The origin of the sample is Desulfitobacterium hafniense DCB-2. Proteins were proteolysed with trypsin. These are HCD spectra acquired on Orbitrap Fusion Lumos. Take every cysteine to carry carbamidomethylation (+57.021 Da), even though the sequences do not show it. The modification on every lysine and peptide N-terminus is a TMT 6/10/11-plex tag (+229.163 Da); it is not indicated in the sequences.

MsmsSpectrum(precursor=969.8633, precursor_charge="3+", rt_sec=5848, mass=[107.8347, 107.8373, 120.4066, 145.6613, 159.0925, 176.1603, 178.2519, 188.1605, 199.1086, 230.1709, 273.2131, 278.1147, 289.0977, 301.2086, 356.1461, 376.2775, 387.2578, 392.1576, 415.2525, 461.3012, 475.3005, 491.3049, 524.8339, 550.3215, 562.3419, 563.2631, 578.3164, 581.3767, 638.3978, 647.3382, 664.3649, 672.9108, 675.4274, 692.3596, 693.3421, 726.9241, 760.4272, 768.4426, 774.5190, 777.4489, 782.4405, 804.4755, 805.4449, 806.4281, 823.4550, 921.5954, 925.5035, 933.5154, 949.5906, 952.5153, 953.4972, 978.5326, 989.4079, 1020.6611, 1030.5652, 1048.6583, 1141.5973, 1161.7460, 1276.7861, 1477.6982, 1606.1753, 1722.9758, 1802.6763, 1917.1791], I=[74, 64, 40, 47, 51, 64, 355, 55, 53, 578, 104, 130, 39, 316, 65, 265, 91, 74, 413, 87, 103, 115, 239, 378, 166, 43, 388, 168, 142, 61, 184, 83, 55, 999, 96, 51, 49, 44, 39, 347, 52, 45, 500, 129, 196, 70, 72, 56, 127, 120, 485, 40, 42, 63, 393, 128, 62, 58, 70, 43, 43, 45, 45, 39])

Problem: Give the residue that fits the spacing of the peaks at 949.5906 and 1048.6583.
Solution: The separation is 99.0677, consistent with valine (V) at residue mass 99.0684.

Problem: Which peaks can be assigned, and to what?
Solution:
m/z 159.0925: Imm-W
m/z 230.1709: tag ion
m/z 356.1461: int. PEE
m/z 376.2775: y1
m/z 475.3005: b5^2
m/z 491.3049: y2
m/z 524.8339: b6^2
m/z 562.3419: y3
m/z 581.3767: b7^2
m/z 638.3978: b8^2
m/z 675.4274: y4
m/z 782.4405: b10^2
m/z 804.4755: y5
m/z 921.5954: a5
m/z 933.5154: y6
m/z 949.5906: b5
m/z 1020.6611: a6
m/z 1030.5652: y7
m/z 1048.6583: b6
m/z 1141.5973: y8-17
m/z 1161.7460: b7

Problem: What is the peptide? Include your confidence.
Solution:
1. KGGTFVLNCQWQPEELADK 0.99

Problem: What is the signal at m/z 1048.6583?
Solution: It is b6 at m/z 1048.6583: the first 6 residues (KGGTFV), charge 1+.